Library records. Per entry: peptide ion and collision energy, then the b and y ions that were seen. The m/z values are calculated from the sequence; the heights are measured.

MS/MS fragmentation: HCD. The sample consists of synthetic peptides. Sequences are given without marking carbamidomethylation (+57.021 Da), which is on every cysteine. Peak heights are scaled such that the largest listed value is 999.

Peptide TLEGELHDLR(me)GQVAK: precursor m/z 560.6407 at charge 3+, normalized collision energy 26
(147.11, 20) "y1"
(215.14, 170) "b2"
(344.18, 20) "b3"
(393.25, 130) "y7^2"
(519.30, 40) "y9^2"
(575.84, 60) "y10^2"
(640.36, 30) "y11^2"
(668.87, 350) "y12^2"
(733.39, 999) "y13^2"
(767.40, 30) "b14^2"
(789.93, 50) "y14^2"
(895.42, 40) "b8"

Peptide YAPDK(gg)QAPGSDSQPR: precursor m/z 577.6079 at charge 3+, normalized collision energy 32
(175.12, 20) "y1"
(235.11, 220) "b2"
(272.17, 110) "y2"
(422.20, 549) "y8^2"
(457.72, 40) "y9^2"
(487.26, 230) "y4"
(565.27, 20) "b10^2"
(602.29, 110) "y5"
(642.82, 30) "y11^2"
(689.32, 140) "y6"
(700.33, 30) "y12^2"
(746.34, 380) "y7"
(748.86, 290) "y13^2"
(784.38, 30) "y14^2"
(817.38, 20) "b6"
(843.40, 999) "y8"
(888.42, 50) "b7"
(914.43, 150) "y9"
(1042.49, 60) "y10"

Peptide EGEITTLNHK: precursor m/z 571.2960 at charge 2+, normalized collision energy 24
(147.11, 60) "y1"
(187.07, 50) "b2"
(284.17, 80) "y2"
(316.11, 450) "b3"
(357.20, 60) "y6^2"
(398.21, 140) "y3"
(413.74, 120) "y7^2"
(429.20, 100) "b4"
(478.26, 130) "y8^2"
(506.77, 220) "y9^2"
(511.30, 150) "y4"
(530.25, 50) "b5"
(612.35, 440) "y5"
(631.29, 20) "b6"
(713.39, 999) "y6"
(744.38, 10) "b7"
(826.48, 320) "y7"
(955.52, 50) "y8"
(995.48, 50) "b9"
(1012.54, 30) "y9"

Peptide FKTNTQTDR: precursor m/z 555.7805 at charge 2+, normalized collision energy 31
(175.12, 100) "y1"
(276.17, 340) "b2"
(290.15, 10) "y2"
(377.22, 40) "b3"
(391.19, 30) "y3"
(482.25, 310) "y8^2"
(519.25, 50) "y4"
(620.30, 90) "y5"
(734.34, 170) "y6"
(835.39, 999) "y7"
(936.44, 40) "b8"
(963.49, 20) "y8"

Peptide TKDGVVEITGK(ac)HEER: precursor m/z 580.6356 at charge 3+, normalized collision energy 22
(175.12, 10) "y1"
(230.15, 140) "b2"
(304.16, 50) "y2"
(345.18, 60) "b3"
(449.72, 30) "y7^2"
(501.27, 40) "b5"
(506.26, 20) "y8^2"
(570.26, 20) "y4"
(570.79, 70) "y9^2"
(620.32, 130) "y10^2"
(669.85, 20) "y11^2"
(698.36, 190) "y12^2"
(718.87, 50) "b13^2"
(729.38, 20) "b7"
(755.88, 999) "y13^2"
(783.39, 20) "b14^2"
(797.39, 50) "y6"
(898.44, 60) "y7"

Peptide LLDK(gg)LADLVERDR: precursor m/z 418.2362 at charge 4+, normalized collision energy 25
(175.12, 50) "y1"
(223.63, 20) "y3^2"
(227.18, 120) "b2"
(292.67, 30) "b4^2"
(325.17, 20) "y8^3"
(337.68, 50) "y5^2"
(342.20, 20) "b3"
(349.22, 20) "b5^2"
(394.22, 280) "y6^2"
(443.58, 80) "y10^3"
(451.74, 619) "y7^2"
(481.92, 360) "y11^3"
(487.26, 999) "y8^2"
(519.62, 380) "y12^3"
(543.80, 509) "y9^2"
(584.34, 60) "b4"
(664.87, 50) "y10^2"
(697.42, 30) "b5"
(722.38, 60) "y11^2"